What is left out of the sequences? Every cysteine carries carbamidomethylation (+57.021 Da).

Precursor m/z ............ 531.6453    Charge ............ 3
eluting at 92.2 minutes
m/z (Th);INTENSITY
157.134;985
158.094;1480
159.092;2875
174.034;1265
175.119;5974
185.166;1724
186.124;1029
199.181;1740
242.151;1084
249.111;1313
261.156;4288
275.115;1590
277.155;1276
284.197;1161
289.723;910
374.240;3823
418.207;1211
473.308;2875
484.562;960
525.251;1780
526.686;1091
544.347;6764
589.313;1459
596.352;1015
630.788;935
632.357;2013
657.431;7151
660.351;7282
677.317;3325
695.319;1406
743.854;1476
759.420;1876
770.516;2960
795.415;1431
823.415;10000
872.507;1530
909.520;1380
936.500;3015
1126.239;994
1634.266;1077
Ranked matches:
  M[+15.9949]RVVSAYLLAVLGGK (confidence 99%)
Modified residues: oxidation on M1 | Theoretical neutral mass: 1591.9120 Da | Explained intensity: 61% | Bond coverage: 8 of 14 | From protein: Uncharacterized protein (CHLRE_02g143050v5, A8J0R4) | Location: 1-15 | Taxon: Chlamydomonas reinhardtii | Order not fixed by the main ion series: M1-S5, G13-K15
What each peak is: 823.415 b(7) | 660.351 b(6) | 657.431 y(7) | 544.347 y(6) | 261.156 y(3) | 374.240 y(4) | 936.500 b(8) | 770.516 y(8) | 473.308 y(5) | 632.357 a(6) | 759.420 b(7)-CH4SO | 589.313 b(5) | 795.415 a(7) | 277.155 YL internal | 284.197 LAV internal | 186.124 y(2)-H2O | 596.352 b(6)-CH4SO

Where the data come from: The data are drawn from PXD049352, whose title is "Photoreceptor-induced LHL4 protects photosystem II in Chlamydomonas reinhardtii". The biological material was derived from Chlamydomonas reinhardtii. The proteins were cleaved with trypsin. Instrument | Orbitrap Exploris 480.